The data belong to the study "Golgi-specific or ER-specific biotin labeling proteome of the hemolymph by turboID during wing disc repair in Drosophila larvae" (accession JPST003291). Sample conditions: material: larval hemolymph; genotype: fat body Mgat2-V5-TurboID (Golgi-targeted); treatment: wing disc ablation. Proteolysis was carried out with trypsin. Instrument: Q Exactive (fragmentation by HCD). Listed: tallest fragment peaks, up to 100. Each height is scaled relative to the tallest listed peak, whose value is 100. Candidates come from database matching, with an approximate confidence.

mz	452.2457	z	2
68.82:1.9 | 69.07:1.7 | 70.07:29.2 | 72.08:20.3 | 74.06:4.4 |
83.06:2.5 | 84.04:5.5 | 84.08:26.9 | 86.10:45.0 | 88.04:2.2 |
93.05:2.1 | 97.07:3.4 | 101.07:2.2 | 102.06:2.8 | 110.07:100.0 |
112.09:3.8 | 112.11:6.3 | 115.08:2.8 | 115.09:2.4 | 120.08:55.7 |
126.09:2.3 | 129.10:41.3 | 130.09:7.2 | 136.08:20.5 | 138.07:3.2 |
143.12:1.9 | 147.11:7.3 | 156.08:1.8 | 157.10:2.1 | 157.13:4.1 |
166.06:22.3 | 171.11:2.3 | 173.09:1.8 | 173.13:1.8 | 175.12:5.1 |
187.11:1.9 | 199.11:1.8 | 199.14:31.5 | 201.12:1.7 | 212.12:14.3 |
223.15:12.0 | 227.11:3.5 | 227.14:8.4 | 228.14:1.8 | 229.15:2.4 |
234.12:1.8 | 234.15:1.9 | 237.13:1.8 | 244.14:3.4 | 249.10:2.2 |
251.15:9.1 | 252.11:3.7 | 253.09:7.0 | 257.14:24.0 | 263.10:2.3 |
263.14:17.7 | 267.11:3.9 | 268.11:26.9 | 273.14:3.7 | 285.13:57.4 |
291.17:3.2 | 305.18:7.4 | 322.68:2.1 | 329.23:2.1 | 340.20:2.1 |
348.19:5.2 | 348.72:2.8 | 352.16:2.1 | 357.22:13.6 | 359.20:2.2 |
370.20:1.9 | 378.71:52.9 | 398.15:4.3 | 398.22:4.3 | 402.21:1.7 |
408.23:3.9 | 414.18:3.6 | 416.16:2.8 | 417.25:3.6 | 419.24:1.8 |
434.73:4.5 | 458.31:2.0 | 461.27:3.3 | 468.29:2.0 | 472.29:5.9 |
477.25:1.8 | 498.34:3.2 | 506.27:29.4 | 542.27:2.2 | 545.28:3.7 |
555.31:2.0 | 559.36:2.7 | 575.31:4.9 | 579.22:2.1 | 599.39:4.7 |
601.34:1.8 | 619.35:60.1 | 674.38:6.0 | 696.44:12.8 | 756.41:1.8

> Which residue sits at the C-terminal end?
Phenylalanine, symbol F.

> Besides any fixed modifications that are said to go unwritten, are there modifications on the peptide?
The answer is no.

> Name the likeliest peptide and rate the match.
FHLSRPF
Confidence: strong, 95%

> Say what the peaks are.
263.14 → y2
419.24 → y3
506.27 → y4
619.35 → y5
756.41 → y6
378.71 → y6++
285.13 → b2
398.22 → b3
402.21 → y3-NH3
601.34 → y5-H2O
234.12 → b4-H2O++
257.14 → a2
173.13 → internal-LS-CO
201.12 → internal-LS
223.15 → internal-HL-CO
244.14 → internal-SR
251.15 → internal-HL
357.22 → internal-LSR
70.07 → Imm-P
86.10 → Imm-L/I
110.07 → Imm-H
112.09 → Imm-R-NH3
120.08 → Imm-F

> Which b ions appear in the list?
b2 and b3.

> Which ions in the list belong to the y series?
y2, y3, y4, y5 and y6.

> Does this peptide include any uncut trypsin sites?
Count: 0.

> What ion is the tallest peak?
m/z 110.07 is labelled Imm-H, which refers to the immonium ion of histidine.